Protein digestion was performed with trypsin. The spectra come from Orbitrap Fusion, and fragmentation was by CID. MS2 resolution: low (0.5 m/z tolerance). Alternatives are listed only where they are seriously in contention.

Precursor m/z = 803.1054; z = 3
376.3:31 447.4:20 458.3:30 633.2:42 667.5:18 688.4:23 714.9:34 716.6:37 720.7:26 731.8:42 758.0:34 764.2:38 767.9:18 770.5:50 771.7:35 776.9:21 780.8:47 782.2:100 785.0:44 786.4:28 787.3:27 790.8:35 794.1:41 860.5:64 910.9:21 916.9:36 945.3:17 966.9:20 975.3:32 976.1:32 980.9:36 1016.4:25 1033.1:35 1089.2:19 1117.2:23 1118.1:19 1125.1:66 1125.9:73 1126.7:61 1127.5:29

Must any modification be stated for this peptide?
Yes. Modification list: a TMT 6/10/11-plex tag on the N-terminus, a TMT 6/10/11-plex tag on K7 and a TMT 6/10/11-plex tag on K14.

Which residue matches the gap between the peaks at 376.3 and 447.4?
The residue mass of alanine (A) is 71.0, which matches the gap of 71.1.

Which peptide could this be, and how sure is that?
[TMT6plex]-IDEMEEK[TMT6plex]EQELQAK[TMT6plex]
Confidence: 99%

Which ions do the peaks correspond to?
860.5 = b10(2+), 780.8 = y9(2+), 731.8 = b8(2+), 716.6 = y8(2+), 980.9 = b12(2+), 916.9 = b11(2+), 1033.1 = y13(2+), 376.3 = y1, 458.3 = b2, 1016.4 = b13(2+), 688.4 = y4, 910.9 = y11(2+), 447.4 = y2, 667.5 = b7(2+), 945.3 = y6

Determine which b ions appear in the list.
b2, b7, b8, b10, b11, b12 and b13.

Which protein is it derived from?
Sarcolemmal membrane-associated protein (SLMAP, Q14BN4), residues 346 to 359.

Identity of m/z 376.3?
Ion y1 is the peak at m/z 376.3: the last residue (K), charge 1+.